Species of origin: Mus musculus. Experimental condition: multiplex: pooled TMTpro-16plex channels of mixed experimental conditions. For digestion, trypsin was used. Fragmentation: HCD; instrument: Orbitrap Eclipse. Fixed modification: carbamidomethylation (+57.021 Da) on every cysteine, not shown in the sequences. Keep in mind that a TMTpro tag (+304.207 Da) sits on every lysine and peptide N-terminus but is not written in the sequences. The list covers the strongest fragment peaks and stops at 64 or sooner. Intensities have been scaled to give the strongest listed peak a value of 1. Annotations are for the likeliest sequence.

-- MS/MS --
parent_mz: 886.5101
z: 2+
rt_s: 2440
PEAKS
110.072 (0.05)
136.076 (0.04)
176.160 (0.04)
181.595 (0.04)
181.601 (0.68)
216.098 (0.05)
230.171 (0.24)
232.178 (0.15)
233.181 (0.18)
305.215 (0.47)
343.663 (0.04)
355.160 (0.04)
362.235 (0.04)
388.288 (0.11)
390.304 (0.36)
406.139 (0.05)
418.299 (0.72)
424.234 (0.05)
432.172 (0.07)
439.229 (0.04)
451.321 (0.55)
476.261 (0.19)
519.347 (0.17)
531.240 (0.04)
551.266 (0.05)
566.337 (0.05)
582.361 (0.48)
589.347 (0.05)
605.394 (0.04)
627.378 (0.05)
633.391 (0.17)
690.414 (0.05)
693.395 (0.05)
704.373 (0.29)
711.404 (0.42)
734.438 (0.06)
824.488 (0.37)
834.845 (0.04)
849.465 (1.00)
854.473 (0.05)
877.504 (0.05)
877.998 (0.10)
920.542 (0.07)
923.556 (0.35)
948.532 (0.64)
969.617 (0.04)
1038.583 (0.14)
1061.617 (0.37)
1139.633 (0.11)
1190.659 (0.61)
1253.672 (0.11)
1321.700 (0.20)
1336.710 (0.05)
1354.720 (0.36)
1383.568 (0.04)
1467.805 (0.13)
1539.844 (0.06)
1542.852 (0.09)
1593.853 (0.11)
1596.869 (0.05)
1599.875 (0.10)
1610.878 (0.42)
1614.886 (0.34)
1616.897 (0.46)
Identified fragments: {"216.098": "TN internal", "305.215": "intact tag", "390.304": "a(1)", "418.299": "b(1)", "432.172": "TNTD internal", "451.321": "y(1)", "519.347": "b(2)", "582.361": "y(2)", "605.394": "a(3)", "633.391": "b(3)", "693.395": "y(3)-H2O", "711.404": "y(3)", "734.438": "b(4)", "824.488": "y(4)", "849.465": "b(5)", "877.504": "precursor-H2O++", "877.998": "precursor-NH3++", "920.542": "a(6)", "923.556": "y(5)", "948.532": "b(6)", "1038.583": "y(6)", "1061.617": "b(7)", "1139.633": "y(7)", "1190.659": "b(8)", "1253.672": "y(8)", "1321.700": "b(9)", "1336.710": "y(9)-H2O", "1354.720": "y(9)"}
Rank 1: ITNTDVLEMK
How sure: 0.99
PTMs: only the fixed ones; Molecular formula: C65[13C]14H136N14[15N]4O24S; Theoretical neutral mass: 1771.0047 Da; Explained intensity: 64%; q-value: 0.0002; Protein match: Transmembrane emp24 domain-containing protein 5 (Tmed5, Q9CXE7); Residues: 143-152; Neutral mass: 1771.006 Da; Order taken from the database: none